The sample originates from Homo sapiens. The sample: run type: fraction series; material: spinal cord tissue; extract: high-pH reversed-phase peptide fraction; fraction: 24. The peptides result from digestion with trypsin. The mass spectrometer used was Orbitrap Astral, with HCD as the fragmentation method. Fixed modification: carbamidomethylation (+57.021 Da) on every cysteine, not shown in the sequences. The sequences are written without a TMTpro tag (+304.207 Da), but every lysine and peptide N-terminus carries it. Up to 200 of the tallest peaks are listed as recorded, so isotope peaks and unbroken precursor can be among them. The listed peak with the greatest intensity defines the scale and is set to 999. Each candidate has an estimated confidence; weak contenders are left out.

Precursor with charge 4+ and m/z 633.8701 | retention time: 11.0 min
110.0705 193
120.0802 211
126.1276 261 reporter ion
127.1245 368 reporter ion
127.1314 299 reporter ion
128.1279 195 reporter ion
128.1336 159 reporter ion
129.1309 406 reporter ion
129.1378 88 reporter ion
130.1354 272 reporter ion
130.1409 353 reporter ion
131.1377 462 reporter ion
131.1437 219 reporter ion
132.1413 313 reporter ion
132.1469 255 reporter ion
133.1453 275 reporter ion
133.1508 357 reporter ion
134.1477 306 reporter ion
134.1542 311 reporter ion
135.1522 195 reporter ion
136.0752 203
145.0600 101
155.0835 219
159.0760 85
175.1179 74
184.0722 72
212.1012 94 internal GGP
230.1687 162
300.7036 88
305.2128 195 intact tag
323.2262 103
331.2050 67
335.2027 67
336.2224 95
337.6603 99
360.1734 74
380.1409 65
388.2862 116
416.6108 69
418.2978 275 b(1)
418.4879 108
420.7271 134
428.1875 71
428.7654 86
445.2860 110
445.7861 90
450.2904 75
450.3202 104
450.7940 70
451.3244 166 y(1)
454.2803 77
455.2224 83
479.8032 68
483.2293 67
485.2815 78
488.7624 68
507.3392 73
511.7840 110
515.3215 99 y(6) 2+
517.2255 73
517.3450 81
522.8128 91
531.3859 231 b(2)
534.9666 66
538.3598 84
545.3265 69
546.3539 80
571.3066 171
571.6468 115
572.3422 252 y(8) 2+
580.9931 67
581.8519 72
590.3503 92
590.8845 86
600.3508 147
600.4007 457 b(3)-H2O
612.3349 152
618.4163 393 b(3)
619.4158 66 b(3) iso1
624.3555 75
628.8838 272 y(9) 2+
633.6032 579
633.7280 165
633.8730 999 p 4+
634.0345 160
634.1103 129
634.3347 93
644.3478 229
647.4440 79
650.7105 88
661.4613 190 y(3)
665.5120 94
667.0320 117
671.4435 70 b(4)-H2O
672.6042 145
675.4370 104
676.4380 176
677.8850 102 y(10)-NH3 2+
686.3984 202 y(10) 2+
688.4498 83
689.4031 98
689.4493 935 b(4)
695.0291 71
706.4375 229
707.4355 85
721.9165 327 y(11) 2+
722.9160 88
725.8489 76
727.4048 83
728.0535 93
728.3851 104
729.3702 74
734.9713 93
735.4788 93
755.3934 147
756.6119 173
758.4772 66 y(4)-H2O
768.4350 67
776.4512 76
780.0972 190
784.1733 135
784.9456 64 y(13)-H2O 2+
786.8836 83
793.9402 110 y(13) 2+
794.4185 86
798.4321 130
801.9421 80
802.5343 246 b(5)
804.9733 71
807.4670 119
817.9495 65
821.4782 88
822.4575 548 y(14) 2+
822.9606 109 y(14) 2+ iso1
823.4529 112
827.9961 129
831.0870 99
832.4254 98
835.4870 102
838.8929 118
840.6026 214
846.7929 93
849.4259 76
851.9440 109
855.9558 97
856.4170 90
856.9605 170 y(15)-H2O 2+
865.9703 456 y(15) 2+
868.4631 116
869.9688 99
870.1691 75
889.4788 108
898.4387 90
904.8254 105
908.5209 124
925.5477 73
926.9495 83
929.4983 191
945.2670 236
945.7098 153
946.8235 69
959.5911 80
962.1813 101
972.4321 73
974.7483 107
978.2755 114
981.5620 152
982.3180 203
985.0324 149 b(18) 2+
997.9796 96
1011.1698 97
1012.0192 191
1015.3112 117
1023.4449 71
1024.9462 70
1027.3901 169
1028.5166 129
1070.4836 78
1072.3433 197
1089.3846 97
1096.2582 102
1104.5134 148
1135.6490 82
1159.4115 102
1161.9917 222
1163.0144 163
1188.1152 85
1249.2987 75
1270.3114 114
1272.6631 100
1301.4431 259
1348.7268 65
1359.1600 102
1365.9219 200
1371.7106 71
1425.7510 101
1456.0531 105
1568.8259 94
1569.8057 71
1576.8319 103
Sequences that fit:
* IISALSGGSADLGGPRDPLK (99%)
Calculated mass: 2531.4568 Da
Error: -2.2 ppm
Matched intensity: 41%
Bonds covered: 15 of 19
Organism: Homo sapiens
Measured neutral mass: 2531.451 Da
Stretches of unproven order: G8-S9, P15-D17